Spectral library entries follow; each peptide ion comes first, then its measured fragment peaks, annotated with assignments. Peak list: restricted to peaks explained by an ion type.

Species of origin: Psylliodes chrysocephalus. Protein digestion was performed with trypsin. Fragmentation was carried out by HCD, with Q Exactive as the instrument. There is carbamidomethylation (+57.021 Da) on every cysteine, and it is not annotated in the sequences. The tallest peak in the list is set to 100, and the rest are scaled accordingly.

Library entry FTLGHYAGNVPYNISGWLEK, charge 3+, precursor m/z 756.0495
159.092 13 imm(W)
201.123 29 int IS
233.128 43 int PY-CO
261.123 24 int PY
375.165 40 int PYN
389.239 12 y3
481.230 14 b9(2+)
556.291 15 b5
595.296 13 y10-NH3(2+)
603.811 56 y10(2+)
632.342 27 y5
719.369 88 y6
790.388 21 b7
832.454 27 y7
847.405 13 b8
946.500 60 y8
961.454 100 b9
1032.520 16 a10
1042.513 15 b10-H2O
1043.493 15 b10-NH3
1060.521 82 b10
1109.560 35 y9
1189.583 11 y10-NH3
1206.614 93 y10
Confidence in the match: confident, 99%

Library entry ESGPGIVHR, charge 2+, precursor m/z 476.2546
70.066 27 imm(P)
86.097 41 imm(L/I)
102.055 9 a1
110.072 18 imm(H)
127.086 6 int GP-CO
155.083 7 int GP
175.119 49 y1
189.087 14 a2
199.072 8 b2-H2O
212.104 8 int GPG
312.178 44 y2
339.706 85 y6(2+)
368.217 59 y7(2+)
410.163 32 b5-H2O
411.247 100 y3
411.732 18 y8(2+)
467.247 71 precursor-H2O(2+)
581.348 31 y5
678.403 19 y6
735.424 18 y7
Confidence in the match: confident, 99%